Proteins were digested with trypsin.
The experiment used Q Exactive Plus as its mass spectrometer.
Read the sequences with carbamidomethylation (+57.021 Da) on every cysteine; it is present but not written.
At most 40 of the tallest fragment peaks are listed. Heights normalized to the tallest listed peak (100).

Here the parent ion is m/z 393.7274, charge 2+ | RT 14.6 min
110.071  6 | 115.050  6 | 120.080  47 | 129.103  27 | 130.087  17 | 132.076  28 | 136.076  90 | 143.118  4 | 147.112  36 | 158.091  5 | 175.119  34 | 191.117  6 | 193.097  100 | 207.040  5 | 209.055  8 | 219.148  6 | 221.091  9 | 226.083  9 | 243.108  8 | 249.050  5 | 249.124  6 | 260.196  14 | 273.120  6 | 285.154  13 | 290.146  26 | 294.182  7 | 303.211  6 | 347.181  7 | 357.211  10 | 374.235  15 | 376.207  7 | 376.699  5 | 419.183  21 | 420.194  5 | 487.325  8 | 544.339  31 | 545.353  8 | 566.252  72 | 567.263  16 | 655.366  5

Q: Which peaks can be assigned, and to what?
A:
147.112,y1 +K
260.196,y2 +L
374.235,y3 +N
487.325,y4 +L
544.339,y5 +G
243.108,b2 +NQ
129.103,y1-H2O
130.087,y1-NH3
357.211,y3-NH3
655.366,y6-NH3
226.083,b2-NH3
285.154,GLN internal

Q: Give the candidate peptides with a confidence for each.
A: NQGLNLK
Confidence in the match: 99%